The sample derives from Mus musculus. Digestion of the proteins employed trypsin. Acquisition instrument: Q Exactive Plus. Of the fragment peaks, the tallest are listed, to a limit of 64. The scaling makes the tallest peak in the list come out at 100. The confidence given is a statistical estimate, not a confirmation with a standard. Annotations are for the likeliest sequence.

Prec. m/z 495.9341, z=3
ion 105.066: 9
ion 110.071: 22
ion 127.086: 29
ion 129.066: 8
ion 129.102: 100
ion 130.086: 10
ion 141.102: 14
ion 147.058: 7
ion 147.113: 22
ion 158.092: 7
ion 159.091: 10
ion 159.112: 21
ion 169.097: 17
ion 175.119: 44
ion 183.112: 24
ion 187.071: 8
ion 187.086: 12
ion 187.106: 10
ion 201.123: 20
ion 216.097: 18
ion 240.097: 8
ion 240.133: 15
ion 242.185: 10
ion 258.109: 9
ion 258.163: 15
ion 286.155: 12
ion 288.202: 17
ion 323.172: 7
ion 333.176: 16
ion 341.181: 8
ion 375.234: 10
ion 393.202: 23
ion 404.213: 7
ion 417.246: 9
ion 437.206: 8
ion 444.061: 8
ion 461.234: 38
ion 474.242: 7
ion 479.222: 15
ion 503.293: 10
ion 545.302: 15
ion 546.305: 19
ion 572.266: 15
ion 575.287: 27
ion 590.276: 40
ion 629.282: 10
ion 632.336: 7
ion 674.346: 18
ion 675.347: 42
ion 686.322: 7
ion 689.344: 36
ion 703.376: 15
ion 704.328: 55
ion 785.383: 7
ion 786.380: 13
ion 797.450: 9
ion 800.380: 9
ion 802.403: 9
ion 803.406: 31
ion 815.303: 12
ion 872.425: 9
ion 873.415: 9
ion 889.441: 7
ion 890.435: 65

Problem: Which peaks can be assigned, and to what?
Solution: [(147.113, "y1 +K"), (333.176, "y3 +GE"), (404.213, "y4 +A"), (461.234, "y5 +G"), (590.276, "y6 +E"), (689.344, "y7 +V"), (242.185, "b2 +IK"), (797.450, "b8"), (129.102, "y1-18"), (130.086, "y1-17"), (572.266, "y6-18"), (800.380, "y8-17")]

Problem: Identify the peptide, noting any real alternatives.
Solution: IKPAATSQVEGAGEK
Match confidence: near certain
Also possible: none

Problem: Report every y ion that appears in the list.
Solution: y1, y3, y4, y5, y6 and y7.

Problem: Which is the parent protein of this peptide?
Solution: Zinc finger protein 512 (Znf512, Q69Z99), residues 83 to 97 (shared; other genes: 1).

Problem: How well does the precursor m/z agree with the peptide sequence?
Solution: Expected m/z 495.9351; deviation -2.0 ppm.